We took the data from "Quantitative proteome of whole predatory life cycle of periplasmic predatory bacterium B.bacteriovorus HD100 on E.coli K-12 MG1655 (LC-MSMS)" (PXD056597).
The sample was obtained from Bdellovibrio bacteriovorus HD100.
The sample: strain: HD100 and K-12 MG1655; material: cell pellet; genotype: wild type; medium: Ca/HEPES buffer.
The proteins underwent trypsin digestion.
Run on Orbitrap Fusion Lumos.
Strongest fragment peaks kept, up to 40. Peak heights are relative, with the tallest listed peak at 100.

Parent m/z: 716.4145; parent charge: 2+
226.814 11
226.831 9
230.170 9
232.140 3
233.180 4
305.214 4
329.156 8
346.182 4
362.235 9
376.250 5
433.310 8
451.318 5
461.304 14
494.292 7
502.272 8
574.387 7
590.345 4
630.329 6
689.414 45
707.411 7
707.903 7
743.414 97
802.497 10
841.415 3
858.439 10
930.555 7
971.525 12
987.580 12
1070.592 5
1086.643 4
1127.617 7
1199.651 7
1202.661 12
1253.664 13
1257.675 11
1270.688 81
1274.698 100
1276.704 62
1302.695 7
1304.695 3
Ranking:
1. [TMTpro]-GVLDLQGVNGR: 0.99
Modified residues: a TMTpro tag on the N-terminus | Molecular formula: C55[13C]7H107N17[15N]2O19 | Theoretical neutral mass: 1430.8166 Da | Error: -1.5 ppm | Backbone bonds with an ion: 9 of 10 | From protein: Small ribosomal subunit protein uS12 (rpsL, Q6MJ11) | Protein's organism: Bdellovibrio bacteriovorus | Residues whose order the peaks leave open: G10-R11
Explained peaks:
226.814 11 none
226.831 9 none
230.170 9 none
232.140 3 y2
233.180 4 none
305.214 4 intact tag
329.156 8 y3-NH3
346.182 4 y3
362.235 9 b1
376.250 5 none
433.310 8 a2
451.318 5 none
461.304 14 b2
494.292 7 none
502.272 8 y5
574.387 7 b3
590.345 4 none
630.329 6 y6
689.414 45 b4
707.411 7 p-H2O++
707.903 7 p-NH3++
743.414 97 y7
802.497 10 b5
841.415 3 y8-NH3
858.439 10 y8
930.555 7 b6
971.525 12 y9
987.580 12 b7
1070.592 5 y10
1086.643 4 b8
1127.617 7 none
1199.651 7 none
1202.661 12 none
1253.664 13 none
1257.675 11 none
1270.688 81 none
1274.698 100 none
1276.704 62 none
1302.695 7 none
1304.695 3 none